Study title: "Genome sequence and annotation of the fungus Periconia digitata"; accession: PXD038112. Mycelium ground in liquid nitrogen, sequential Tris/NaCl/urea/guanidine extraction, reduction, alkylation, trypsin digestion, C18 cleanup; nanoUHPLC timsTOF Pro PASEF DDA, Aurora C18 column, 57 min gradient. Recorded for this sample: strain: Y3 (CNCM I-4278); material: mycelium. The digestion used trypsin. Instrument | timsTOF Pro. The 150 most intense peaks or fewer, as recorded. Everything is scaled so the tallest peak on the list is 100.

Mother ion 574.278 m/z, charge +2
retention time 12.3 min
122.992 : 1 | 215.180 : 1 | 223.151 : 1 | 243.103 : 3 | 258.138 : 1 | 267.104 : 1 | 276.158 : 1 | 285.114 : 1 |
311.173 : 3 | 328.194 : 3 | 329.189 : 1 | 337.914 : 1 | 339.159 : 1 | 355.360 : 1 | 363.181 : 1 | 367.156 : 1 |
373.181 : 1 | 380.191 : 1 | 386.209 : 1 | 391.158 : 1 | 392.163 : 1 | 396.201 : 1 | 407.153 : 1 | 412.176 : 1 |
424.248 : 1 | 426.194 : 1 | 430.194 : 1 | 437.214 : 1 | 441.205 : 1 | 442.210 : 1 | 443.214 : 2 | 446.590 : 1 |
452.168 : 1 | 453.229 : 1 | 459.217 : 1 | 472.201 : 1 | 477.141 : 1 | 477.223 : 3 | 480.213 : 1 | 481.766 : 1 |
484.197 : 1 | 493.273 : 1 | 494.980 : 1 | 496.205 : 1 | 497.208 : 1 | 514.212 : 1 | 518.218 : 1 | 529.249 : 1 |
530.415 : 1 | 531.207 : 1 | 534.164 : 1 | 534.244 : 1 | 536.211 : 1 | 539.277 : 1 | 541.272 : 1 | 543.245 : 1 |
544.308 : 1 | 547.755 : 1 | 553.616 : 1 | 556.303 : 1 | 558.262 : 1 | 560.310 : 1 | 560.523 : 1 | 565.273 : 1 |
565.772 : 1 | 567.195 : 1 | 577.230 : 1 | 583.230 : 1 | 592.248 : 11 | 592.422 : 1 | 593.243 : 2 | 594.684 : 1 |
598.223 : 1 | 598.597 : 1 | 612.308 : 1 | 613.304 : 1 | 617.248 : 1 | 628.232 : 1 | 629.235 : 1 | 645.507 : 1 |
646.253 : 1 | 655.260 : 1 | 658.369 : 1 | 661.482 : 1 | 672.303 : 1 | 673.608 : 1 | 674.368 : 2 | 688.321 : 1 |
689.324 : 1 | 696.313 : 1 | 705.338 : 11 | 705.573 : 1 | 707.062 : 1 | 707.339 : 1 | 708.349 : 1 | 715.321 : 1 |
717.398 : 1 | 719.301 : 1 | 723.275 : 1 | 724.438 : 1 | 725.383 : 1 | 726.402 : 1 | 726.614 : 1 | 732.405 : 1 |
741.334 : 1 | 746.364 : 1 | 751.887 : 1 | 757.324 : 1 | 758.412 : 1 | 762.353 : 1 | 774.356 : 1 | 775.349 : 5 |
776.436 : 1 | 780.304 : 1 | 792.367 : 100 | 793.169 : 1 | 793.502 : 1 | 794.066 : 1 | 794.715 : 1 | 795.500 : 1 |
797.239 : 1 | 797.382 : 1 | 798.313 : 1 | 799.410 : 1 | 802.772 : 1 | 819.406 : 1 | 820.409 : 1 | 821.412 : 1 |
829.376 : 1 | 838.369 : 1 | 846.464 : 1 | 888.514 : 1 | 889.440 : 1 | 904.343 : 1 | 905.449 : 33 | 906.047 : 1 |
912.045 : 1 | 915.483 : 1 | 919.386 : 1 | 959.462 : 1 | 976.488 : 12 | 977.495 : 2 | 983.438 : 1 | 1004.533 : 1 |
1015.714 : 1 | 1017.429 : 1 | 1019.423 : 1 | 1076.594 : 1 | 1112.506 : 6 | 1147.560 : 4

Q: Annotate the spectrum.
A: 792.367 y7, 905.449 y8, 976.488 y9, 592.248 y5, 705.338 y6, 775.349 y7-NH3, 477.223 y4, 243.103 b3, 443.214 b5, 977.495 y9 iso1, 565.772 p-NH3++, 539.277 b6-NH3, 774.356 y7-H2O, 363.181 y3, 426.194 b5-NH3, 339.159 b4-NH3, 565.273 p-H2O++, 453.229 y8++, 459.217 y4-H2O, 556.303 b6, 276.158 y2, 688.321 y6-NH3, 983.438 b10-H2O, 959.462 y9-NH3, 258.138 y2-H2O, 689.324 y6-NH3 iso1

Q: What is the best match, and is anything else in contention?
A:
- GNAISIDNSEK: 99%